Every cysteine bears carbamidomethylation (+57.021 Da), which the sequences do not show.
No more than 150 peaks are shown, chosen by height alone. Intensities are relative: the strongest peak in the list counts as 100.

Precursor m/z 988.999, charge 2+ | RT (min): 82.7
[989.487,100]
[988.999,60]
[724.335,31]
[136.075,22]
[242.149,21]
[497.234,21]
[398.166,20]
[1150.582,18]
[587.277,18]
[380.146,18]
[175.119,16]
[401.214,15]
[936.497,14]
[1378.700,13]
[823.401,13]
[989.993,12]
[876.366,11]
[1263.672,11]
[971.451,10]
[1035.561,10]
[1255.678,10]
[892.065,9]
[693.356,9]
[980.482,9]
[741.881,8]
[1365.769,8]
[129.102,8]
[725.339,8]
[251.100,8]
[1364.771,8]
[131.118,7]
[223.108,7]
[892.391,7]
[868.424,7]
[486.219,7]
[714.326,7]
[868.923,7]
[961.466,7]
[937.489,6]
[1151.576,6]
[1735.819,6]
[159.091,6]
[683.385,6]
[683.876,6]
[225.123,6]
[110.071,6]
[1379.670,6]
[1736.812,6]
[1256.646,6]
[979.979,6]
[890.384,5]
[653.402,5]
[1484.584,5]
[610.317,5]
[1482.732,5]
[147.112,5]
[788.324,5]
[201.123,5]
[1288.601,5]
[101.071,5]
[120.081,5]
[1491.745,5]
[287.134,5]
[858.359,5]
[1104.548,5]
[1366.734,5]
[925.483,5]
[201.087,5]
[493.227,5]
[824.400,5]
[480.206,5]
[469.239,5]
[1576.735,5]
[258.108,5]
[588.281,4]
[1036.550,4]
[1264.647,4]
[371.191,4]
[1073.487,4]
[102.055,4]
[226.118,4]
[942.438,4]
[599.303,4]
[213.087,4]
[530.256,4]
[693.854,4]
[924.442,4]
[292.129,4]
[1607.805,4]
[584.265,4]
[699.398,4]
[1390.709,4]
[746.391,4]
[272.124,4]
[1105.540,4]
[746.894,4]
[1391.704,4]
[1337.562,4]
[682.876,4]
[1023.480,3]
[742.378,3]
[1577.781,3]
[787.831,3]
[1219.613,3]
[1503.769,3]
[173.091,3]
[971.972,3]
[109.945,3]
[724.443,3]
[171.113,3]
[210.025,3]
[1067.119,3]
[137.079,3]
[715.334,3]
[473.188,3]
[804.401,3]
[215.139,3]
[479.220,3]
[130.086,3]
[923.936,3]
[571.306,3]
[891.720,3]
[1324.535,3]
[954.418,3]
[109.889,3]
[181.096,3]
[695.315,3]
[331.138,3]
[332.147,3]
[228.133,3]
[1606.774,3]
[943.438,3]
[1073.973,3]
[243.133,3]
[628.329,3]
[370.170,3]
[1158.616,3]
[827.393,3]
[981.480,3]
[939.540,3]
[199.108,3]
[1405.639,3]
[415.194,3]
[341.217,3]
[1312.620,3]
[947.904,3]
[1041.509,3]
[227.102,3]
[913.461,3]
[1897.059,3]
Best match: LQEDLDLDVLVHGEPER (0.99)
PTMs: none | Formula: C85H137N23O31 | Calculated monoisotopic mass: 1975.9851 Da | Matched intensity: 37% | Cleavages seen: 14 of 16 | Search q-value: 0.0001 | Precursor neutral mass: 1975.983 Da | Stretches of unproven order: L1-Q2, P15-E16
Fragment annotation:
mz,ion
101.071,imm. Q
102.055,imm. E
110.071,imm. H
175.119,y1+
225.123,b2-NH3+
242.149,b2+
287.134,y2-NH3+
371.191,b3+
401.214,y3+
473.188,int EDLD
486.219,b4+
530.256,y4+
571.306,a5+
587.277,y5+
588.281,y5+ M+1
599.303,b5+
714.326,b6+
715.334,b6+ M+1
724.335,y6+
725.339,y6+ M+1
746.391,y13++
746.894,y13++ M+1
823.401,y7+
824.400,y7+ M+1
868.424,y15++
868.923,y15++ M+1
923.936,y16-NH3++
924.442,b8-H2O+
936.497,y8+
942.438,b8+
943.438,b8+ M+1
979.979,p-H2O++
980.482,p-NH3++
988.999,p++
1035.561,y9+
1041.509,b9+
1150.582,y10+
1151.576,y10+ M+1
1263.672,y11+
1378.700,y12+
1390.709,b12+
1391.704,b12+ M+1

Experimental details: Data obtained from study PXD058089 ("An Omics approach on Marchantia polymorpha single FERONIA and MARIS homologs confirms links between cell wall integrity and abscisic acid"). The sample material stems from Marchantia polymorpha. Protease: trypsin. Acquired on Q Exactive Plus with HCD.